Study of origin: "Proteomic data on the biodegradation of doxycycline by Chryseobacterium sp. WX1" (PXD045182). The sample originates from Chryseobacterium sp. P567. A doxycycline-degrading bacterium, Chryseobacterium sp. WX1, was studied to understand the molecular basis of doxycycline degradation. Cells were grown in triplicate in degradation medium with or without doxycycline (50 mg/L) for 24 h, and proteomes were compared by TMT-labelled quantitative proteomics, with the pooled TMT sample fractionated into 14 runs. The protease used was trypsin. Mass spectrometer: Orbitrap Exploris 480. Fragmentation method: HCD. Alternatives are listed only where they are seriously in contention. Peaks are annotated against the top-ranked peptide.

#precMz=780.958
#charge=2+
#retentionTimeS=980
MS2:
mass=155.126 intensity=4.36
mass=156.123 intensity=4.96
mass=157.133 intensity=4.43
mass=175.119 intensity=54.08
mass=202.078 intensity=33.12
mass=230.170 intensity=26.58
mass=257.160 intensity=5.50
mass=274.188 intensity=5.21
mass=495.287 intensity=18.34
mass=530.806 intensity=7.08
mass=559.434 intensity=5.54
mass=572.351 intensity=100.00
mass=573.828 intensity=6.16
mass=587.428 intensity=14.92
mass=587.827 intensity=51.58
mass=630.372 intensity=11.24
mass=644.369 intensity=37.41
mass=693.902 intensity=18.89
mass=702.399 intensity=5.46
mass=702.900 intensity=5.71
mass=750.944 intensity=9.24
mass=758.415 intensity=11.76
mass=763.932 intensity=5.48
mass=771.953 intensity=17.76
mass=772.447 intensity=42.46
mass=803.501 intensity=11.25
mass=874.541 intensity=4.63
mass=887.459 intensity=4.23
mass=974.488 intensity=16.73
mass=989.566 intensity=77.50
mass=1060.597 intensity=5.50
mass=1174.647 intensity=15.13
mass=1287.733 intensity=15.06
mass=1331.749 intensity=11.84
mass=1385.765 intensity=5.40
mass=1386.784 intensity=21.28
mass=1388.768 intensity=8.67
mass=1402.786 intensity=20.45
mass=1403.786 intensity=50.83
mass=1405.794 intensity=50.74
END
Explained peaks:
y1 175.119
tag ion 230.170
y2-NH3 257.160
y2 274.188
b5++ 495.287
b6++ 530.806
a1 559.434
y5 572.351
b1 587.428
b7++ 587.827
b8++ 644.369
b9++ 693.902
y7 758.415
precursor-H2O++ 771.953
precursor-NH3++ 772.447
b3 803.501
b4 874.541
y8 887.459
y9 974.488
b5 989.566
b6 1060.597
b7 1174.647
b8 1287.733
Best hit: [TMT6plex]-K[TMT6plex]SEADANLVR, very high, 99%
PTMs: a TMT 6/10/11-plex tag on the N-terminus and a TMT 6/10/11-plex tag on K1
Chemical formula: C61[13C]8H119N17[15N]2O21
Explained intensity: 69%
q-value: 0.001
Residues the ladder does not order: none